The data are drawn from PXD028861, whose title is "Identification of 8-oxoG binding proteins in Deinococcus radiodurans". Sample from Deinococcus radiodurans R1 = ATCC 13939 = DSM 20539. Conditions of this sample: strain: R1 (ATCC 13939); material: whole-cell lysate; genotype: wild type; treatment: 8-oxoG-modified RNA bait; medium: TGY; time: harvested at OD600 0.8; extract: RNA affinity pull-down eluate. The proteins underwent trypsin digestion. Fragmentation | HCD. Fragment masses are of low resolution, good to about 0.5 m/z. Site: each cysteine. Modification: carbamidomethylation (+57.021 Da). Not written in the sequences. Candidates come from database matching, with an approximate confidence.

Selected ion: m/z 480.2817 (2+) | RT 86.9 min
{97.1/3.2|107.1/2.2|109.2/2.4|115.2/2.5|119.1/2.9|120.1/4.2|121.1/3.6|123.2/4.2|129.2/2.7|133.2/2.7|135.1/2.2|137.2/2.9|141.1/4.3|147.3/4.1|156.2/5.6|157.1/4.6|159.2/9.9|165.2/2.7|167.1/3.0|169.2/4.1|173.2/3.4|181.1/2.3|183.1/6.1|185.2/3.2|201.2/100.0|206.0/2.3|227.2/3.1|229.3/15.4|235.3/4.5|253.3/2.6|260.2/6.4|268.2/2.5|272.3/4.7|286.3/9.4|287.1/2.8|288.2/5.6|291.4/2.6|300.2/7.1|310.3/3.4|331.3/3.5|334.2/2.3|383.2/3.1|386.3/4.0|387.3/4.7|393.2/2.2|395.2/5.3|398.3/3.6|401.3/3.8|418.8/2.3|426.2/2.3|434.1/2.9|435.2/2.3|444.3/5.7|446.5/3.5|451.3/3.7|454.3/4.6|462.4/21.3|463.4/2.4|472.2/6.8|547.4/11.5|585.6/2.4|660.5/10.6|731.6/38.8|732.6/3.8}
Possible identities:
1. DIALTWIK (confidence 99%)
Molecular formula: C46H74N10O12; Calculated mass: 958.5488 Da; Error: +0.1 ppm; Cleavages seen: 6 of 7; Stretches of unproven order: D1-I2
Marked peaks: 129.2 y1-H2O; 147.3 y1; 159.2 Imm-W; 201.2 a2; 229.3 b2; 260.2 y2; 272.3 a3; 300.2 b3; 446.5 y3; 547.4 y4; 660.5 y5; 731.6 y6; 732.6 y6 isotope